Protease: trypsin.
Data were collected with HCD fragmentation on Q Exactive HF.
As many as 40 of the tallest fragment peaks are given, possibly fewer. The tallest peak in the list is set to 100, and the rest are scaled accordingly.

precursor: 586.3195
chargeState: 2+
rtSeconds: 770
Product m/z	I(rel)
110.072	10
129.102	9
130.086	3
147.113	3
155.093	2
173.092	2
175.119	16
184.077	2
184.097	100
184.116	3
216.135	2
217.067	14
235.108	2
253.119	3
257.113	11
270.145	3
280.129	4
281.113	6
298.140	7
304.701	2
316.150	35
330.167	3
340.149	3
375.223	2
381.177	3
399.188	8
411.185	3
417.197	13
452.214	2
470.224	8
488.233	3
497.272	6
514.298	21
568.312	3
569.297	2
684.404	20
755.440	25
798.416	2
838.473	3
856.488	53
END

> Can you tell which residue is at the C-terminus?
That is arginine (R).

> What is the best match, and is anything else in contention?
SK(+100.02)TAVAPIER (90%)

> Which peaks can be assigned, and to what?
856.488 is y_8, 316.150 is b_2, 755.440 is y_7, 514.298 is y_4, 684.404 is y_6, 175.119 is y_1, 417.197 is b_3, 399.188 is b_3-H2O, 470.224 is b_4-H2O, 298.140 is b_2-H2O, 497.272 is y_4-NH3, 568.312 is y_5-NH3, 330.167 is internal K(+100.02)T, 838.473 is y_8-H2O, 488.233 is b_4, 173.092 is internal TA, 569.297 is b_5-H2O

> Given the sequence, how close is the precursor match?
The calculated m/z comes out at 586.3195, for an error of 0.0 ppm.

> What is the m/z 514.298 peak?
m/z 514.298 = y_4; the last 4 residues (PIER), charge 1+.

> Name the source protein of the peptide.
ADP/ATP translocase 1 (Slc25a4, P48962), residues 22 to 31; it is shared, with other genes numbering 2.

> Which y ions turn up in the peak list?
y1, y4, y6, y7 and y8.